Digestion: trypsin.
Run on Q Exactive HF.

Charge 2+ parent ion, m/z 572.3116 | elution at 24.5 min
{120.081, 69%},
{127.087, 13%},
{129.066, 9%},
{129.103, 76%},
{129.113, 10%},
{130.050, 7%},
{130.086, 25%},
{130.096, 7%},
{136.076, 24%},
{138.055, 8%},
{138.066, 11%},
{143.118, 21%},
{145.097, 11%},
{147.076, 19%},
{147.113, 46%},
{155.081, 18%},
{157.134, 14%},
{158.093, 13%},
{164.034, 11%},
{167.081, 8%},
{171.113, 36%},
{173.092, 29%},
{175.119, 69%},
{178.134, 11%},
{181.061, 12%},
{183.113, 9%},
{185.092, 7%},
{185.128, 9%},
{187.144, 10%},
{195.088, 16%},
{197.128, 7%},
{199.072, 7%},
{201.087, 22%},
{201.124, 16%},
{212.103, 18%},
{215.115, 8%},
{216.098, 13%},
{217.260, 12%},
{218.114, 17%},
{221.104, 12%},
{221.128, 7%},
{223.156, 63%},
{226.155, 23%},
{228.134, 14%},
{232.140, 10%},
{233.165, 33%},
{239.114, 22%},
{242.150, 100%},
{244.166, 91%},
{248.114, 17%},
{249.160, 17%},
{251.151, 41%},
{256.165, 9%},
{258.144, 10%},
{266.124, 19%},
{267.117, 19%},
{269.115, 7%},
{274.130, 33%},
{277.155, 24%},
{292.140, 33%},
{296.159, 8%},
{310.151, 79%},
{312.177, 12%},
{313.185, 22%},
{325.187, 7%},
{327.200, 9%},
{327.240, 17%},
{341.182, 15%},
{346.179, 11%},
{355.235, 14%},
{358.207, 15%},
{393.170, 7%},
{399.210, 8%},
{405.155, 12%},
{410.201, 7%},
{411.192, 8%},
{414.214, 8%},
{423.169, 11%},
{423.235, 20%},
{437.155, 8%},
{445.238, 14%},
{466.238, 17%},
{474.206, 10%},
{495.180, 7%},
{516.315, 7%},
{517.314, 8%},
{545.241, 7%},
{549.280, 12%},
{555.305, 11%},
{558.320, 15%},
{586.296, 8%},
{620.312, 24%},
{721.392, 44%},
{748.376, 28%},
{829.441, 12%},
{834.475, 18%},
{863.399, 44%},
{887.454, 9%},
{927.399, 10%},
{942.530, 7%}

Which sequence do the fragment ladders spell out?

The precursor's neutral mass is 1142.609 Da, given m/z 572.3116 and charge 2+.

y ladder (C-terminus first), start = water + proton (19.018):
y1 147.113: +128.095 = K
y2 244.166: +97.053 = P
y3 358.207: +114.041 = N
y4 445.238: +87.031 = S
y5 558.320: +113.082 = L/I
y6 721.392: +163.072 = Y
y7 834.475: +113.083 = L/I
From the final y ion to the full peptide (MH+): 309.14 = a gap (residues unknown)

b-ion ladder, read starting at the N-terminus, from a single proton (1.007):
b2 173.092: +172.085 = a gap that could be A + T
b3 310.151: +137.059 = H
b4 423.235: +113.084 = L/I
b5 586.296: +163.061 = Y

The steps fix <172.085>HLYLSNPK, where a mass stands for residues that they leave open. Read L as L or I.

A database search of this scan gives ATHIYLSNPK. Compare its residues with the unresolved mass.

AT accounts for the 172.085 gap (calc. 172.085).
Whole peptide: calculated 1142.608 Da, measured 1142.609.

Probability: 0.99
Peak identities: 129.103 = y1-H2O | 130.086 = y1-NH3 | 136.076 = immonium Y | 145.097 = a2 | 147.113 = y1 | 155.081 = b2-H2O | 173.092 = b2 | 226.155 = y2-H2O | 244.166 = y2 | 292.140 = b3-H2O | 310.151 = b3 | 341.182 = y3-NH3 | 358.207 = y3 | 414.214 = int(HIY) | 423.235 = b4 | 445.238 = y4 | 558.320 = y5 | 586.296 = b5 | 721.392 = y6 | 834.475 = y7